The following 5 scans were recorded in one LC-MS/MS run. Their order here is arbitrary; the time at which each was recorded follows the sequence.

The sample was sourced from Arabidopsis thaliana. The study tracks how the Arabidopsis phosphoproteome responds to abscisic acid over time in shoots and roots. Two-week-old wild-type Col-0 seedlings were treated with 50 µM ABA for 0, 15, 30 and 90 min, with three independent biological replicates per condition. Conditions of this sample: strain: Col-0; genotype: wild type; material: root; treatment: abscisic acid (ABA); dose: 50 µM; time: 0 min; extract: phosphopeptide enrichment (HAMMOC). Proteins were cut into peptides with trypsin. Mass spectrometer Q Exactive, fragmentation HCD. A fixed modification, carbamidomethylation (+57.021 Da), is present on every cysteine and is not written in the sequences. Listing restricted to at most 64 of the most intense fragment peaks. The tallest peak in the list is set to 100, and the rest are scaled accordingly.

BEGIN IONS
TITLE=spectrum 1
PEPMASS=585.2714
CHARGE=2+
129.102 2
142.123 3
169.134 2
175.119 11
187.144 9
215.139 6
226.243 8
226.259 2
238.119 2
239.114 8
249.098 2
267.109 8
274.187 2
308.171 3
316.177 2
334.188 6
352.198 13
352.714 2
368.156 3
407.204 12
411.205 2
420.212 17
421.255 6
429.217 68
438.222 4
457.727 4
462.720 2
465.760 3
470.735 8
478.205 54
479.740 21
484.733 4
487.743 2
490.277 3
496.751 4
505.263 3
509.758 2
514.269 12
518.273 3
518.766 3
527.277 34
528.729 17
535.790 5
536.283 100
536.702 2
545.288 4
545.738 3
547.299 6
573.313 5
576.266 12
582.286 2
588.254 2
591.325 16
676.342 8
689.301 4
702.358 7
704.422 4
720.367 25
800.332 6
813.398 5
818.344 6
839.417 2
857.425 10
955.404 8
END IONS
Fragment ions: y1 (175.12), y2 (274.19), y3 (421.26), y4 (588.25), y5 (689.30), y6 (818.34), y7 (955.40), y7^2 (478.21), y8^2 (528.73), b2 (215.14), b3 (352.20), b5 (582.29), y4-H3PO4 (490.28), y5-H3PO4 (591.33), y6-H3PO4 (720.37), y6-H2O (800.33), y7-H3PO4 (857.43), y7-H3PO4^2 (429.22), y8-H3PO4^2 (479.74), b3-H2O (334.19), a2 (187.14), precursor-H3PO4^2 (536.28), precursor-H2O^2 (576.27), TH internal (239.11), HE-H2O internal (249.10), HE internal (267.11), THE internal (368.16)
Sequences that fit: {"LTHETS[+79.9663]FVR": "confident"}
Recorded at 35.0 min

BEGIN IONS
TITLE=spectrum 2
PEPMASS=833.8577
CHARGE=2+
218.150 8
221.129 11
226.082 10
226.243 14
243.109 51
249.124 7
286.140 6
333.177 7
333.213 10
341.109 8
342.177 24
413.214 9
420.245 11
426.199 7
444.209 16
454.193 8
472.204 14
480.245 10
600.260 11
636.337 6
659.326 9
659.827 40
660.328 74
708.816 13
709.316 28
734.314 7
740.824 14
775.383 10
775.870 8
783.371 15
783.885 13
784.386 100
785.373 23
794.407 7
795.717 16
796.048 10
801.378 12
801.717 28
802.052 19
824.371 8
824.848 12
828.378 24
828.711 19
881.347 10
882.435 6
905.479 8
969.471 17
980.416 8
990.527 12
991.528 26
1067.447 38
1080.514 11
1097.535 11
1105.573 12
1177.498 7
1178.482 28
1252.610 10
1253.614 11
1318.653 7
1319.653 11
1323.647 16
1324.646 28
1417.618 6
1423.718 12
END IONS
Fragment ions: y3 (333.21), y4 (420.25), y6 (734.31), y7 (881.35), y8 (980.42), y9 (1067.45), y13^2 (740.82), b5 (472.20), b6 (600.26), y6-H3PO4 (636.34), y7-H3PO4 (783.37), y8-H3PO4 (882.44), y9-H3PO4 (969.47), y10-H3PO4 (1097.54), y10-H2O (1177.50), y10-NH3 (1178.48), b4-H2O (341.11), b5-H2O (454.19), a5 (444.21), precursor-H2O^2 (824.85), DGI internal (286.14)
Sequences that fit: {"ADDGIQSVM[+15.9949]S[+79.9663]FSSVK": "probable", "ADDGIQSVM[+15.9949]SFS[+79.9663]SVK": "unlikely"}
Likely also present: NQVAM[+15.9949]NPVNTVFDAK [z=2] - y2 (218.15), b2 (243.11), y3 (333.18), b3 (342.18), b4 (413.21), y4 (480.25), y7 (794.41), y9 (990.53)
Recorded at 70.7 min

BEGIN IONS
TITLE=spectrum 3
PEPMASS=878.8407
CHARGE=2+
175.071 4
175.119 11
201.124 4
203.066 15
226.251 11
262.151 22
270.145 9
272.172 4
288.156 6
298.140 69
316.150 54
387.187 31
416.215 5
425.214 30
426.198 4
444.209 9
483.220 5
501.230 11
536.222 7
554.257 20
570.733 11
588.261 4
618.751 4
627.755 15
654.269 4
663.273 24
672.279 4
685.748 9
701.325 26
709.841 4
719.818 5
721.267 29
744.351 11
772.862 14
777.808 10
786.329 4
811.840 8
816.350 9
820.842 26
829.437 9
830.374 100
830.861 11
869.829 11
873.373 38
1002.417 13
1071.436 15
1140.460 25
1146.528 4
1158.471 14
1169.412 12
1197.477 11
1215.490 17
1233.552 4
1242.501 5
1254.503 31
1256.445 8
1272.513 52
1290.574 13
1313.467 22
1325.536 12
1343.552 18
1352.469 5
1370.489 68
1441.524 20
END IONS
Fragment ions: y1 (175.12), y2 (262.15), y3 (425.21), y4 (554.26), y5 (701.33), y6 (816.35), y7 (873.37), y8 (1002.42), y9 (1169.41), y10 (1256.45), y11 (1313.47), y12 (1370.49), y12^2 (685.75), y13 (1441.52), y13^2 (721.27), y14^2 (777.81), b2 (203.07), b3 (316.15), b4 (387.19), b5 (444.21), b6 (501.23), b7 (588.26), y9-H3PO4 (1071.44), y9-H3PO4^2 (536.22), y10-H3PO4 (1158.47), y11-H3PO4 (1215.49), y12-H3PO4 (1272.51), y12-H2O (1352.47), y13-H3PO4 (1343.55), y13-H3PO4^2 (672.28), b3-H2O (298.14), b5-H2O (426.20), b6-H2O (483.22), b9-H3PO4 (786.33), a2 (175.07), a3 (288.16), a5 (416.22), precursor-H2O^2 (869.83), SL internal (201.12)
Sequences that fit: {"DSLAGGSS[+79.9663]EGDFEYSR": "confident"}
Recorded at 58.5 min

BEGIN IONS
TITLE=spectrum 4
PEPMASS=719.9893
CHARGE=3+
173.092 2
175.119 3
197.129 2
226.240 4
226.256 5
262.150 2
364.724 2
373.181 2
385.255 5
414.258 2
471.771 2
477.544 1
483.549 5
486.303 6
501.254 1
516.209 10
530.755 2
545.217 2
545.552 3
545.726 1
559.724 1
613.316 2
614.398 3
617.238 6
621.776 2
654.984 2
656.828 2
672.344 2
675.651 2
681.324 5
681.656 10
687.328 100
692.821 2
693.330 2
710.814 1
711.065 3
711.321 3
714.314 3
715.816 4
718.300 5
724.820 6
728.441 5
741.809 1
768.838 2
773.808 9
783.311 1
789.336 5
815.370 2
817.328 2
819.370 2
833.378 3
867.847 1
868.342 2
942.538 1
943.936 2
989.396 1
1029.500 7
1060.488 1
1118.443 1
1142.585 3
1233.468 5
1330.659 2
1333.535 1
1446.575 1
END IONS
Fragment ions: y1 (175.12), y3 (385.26), y4 (486.30), y5 (614.40), y6 (728.44), y6^2 (364.72), y7^2 (414.26), y8 (942.54), y8^2 (471.77), b3 (373.18), b6 (718.30), b7 (789.34), b9-H3PO4 (989.40), b10-H3PO4 (1118.44), b10-H3PO4^2 (559.72), b11-H3PO4 (1233.47), b11-H3PO4^2 (617.24), b13-H3PO4 (1446.58), precursor-H3PO4^3 (687.33), precursor-NH3^3 (714.31)
Sequences that fit: {"RTDESEAMS[+79.9663]EDVNKTPLR": "confident"}
Recorded at 46.6 min

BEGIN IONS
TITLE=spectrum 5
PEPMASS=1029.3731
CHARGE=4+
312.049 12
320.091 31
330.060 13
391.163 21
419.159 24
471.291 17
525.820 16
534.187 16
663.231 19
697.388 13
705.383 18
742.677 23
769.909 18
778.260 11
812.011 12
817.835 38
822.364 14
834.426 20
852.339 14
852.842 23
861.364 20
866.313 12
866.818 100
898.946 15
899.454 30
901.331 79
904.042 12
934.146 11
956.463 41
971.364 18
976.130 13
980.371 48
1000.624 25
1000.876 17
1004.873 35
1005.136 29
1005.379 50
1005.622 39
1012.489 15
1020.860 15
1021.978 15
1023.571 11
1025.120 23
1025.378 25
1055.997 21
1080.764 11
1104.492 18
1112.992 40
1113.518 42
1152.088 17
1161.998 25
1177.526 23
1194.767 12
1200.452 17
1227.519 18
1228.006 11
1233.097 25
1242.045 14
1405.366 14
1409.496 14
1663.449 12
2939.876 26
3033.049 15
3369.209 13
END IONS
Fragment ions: y4 (471.29), y6 (697.39), y9^2 (525.82), y12^2 (705.38), y13^2 (769.91), y14^2 (834.43), y15^2 (898.95), y16^2 (956.46), y18^2 (1104.49), y19^2 (1162.00), y22^3 (904.04), b3 (320.09), b4 (419.16), b5 (534.19), b6 (663.23), b7 (778.26), b12 (1405.37), b14 (1663.45), y19-H3PO4^2 (1112.99), y20-H3PO4^2 (1177.53), y21-H3PO4^2 (1242.05), a4 (391.16), precursor-H3PO4^4 (1004.87), precursor-NH3^4 (1025.12), y15^2 M+1 (899.45), precursor-NH3^4 M+1 (1025.38)
Sequences that fit: {"GM[+15.9949]DVDEDDS[+79.9663]DDDEEEDS[+79.9663]EDEEEEETPKKPEPINK": "confident"}
Recorded at 45.9 min